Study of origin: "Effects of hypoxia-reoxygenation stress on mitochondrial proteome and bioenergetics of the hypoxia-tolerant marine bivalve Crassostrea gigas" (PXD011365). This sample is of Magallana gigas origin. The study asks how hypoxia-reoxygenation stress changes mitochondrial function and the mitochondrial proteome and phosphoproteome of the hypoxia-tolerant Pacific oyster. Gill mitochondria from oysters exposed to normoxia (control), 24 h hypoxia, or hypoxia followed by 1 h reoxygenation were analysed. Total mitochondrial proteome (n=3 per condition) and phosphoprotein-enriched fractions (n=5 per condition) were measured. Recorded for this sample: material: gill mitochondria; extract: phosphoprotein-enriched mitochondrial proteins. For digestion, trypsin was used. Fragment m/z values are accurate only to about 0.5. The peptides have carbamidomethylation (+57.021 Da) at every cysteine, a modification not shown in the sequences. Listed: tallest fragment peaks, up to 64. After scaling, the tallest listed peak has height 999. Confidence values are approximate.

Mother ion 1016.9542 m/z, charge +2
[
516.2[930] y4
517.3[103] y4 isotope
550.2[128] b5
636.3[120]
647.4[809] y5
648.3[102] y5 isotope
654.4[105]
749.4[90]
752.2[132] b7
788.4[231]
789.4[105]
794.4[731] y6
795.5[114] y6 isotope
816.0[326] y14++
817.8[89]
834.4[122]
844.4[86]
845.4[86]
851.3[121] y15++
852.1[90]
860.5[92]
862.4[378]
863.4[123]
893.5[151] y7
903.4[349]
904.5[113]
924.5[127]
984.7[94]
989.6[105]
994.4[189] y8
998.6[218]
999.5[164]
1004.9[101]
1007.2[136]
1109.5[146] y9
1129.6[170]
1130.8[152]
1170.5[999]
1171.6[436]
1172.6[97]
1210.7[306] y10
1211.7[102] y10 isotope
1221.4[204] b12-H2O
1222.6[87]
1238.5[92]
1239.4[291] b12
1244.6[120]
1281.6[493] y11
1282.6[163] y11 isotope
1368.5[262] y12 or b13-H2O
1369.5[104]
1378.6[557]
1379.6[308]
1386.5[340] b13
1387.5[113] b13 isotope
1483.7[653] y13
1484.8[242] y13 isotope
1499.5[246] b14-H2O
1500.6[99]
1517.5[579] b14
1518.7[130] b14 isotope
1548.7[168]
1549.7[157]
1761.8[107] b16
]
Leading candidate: DSEAFN[Deamidated]SATDTVFMPFPR
Certainty: high
Other candidates: none close
Modified residues: deamidation on N6 | Elemental formula: C90H129N21O31S | Monoisotopic mass: 2031.8884 Da | Precursor error: +2.7 ppm | Bond coverage: 12 of 17 | Observed mass: 2031.894 Da | Order not fixed by the main ion series: D1-E3, N6-S7, P15-F16, P17-R18